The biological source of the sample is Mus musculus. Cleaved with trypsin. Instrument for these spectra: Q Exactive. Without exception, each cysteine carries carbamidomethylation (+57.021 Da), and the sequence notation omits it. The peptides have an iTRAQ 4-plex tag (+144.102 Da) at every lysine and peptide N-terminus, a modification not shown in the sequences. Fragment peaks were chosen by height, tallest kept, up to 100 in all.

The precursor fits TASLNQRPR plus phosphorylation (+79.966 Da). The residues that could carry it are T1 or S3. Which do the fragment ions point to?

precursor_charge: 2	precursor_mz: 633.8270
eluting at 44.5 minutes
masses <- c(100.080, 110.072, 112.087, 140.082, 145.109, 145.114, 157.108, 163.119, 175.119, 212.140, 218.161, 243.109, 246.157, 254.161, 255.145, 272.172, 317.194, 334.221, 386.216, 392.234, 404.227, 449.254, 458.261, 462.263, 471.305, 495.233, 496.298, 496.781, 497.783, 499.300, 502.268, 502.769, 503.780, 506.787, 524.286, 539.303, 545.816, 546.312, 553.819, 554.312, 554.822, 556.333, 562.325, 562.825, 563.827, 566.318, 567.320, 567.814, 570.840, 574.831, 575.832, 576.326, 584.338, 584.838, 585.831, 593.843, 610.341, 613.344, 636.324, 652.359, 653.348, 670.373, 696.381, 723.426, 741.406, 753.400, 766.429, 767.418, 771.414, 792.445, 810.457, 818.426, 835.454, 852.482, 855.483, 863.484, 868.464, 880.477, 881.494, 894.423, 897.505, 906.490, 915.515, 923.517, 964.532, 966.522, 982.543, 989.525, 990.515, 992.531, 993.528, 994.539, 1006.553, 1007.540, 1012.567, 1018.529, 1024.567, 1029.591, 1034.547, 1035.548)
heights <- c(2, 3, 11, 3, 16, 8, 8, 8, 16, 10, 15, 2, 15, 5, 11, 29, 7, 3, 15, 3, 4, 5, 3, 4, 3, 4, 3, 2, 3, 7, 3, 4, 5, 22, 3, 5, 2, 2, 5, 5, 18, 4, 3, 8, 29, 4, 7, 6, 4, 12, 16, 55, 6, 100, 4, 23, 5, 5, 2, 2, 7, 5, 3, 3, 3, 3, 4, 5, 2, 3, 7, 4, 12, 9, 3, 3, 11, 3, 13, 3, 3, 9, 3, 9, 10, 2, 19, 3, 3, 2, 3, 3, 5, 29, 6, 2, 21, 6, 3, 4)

Modified at S3: TAS[Phospho]LNQRPR. Evidence: b1 at 246.157 and b2 at 317.194. Fits S3. Does not fit T1.

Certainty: 99%
Fragment assignments:
ion	m/z
imm R-NH3	112.09
intact tag	145.11
y1-H2O	157.11
y1	175.12
a1	218.16
b1	246.16
y2-H2O	254.16
y2-NH3	255.15
y2	272.17
b2	317.19
b3-H3PO4	386.22
y6^2+	392.23
b7-H3PO4^2+	449.25
y8-H3PO4^2+	462.26
b8-H3PO4^2+	497.78
b4-H3PO4	499.30
y4-NH3	539.30
y4	556.33
parent-H3PO4^2+	584.84
b5-H3PO4	613.34
y5-NH3	653.35
y5	670.37
b6-H3PO4	741.41
y6-NH3	766.43
y7-H3PO4	852.48
b7-H3PO4	897.51
y8-H3PO4	923.52